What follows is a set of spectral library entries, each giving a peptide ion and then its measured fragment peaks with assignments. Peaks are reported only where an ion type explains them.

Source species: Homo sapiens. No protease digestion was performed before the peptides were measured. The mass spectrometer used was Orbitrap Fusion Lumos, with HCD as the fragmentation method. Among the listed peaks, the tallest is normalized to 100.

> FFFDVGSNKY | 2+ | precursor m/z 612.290
267.149 | 100 a2
120.081 | 66 imm F
295.144 | 59 b2
929.436 | 39 y8
782.367 | 17 y7
667.341 | 16 y6
568.273 | 15 y5
136.076 | 9 imm Y
1076.504 | 8 y9
912.413 | 6 y8-NH3
182.081 | 6 y1
310.175 | 5 y2
243.145 | 5 internal-NK
557.239 | 4 b4
263.102 | 4 internal-FD
551.247 | 4 y5-NH3
410.171 | 4 internal-FFD
424.218 | 3 y3
511.253 | 3 y4
362.171 | 2 internal-FDV
387.198 | 2 internal-GSNK
765.344 | 2 y7-NH3
235.108 | 2 internal-FD-CO
Confidence: near certain

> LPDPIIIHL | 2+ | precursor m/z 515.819
705.466 | 100 y6
213.087 | 61 internal-PD
459.276 | 59 y8++
353.236 | 47 y6++
269.161 | 42 y2
820.493 | 35 y7
326.171 | 22 b3
183.149 | 20 a2
185.092 | 20 internal-PD-CO
649.392 | 19 b6
382.245 | 18 y3
917.546 | 18 y8
110.071 | 17 imm H
495.329 | 16 y4
211.144 | 15 b2
574.371 | 14 internal-PIIIH
536.308 | 12 b5
324.228 | 10 internal-PII
437.312 | 9 internal-PIII
608.413 | 9 y5
439.255 | 8 internal-DPII
251.150 | 7 y2-H2O
423.224 | 7 b4
762.476 | 7 b7
450.271 | 5 b8++
410.750 | 5 y7++
508.313 | 4 a5
802.485 | 3 y7-H2O
364.234 | 3 y3-H2O
621.399 | 2 a6
132.102 | 2 y1
899.536 | 2 b8
734.482 | 2 a7
310.140 | 2 internal-PDP
395.229 | 2 a4
Confidence: near certain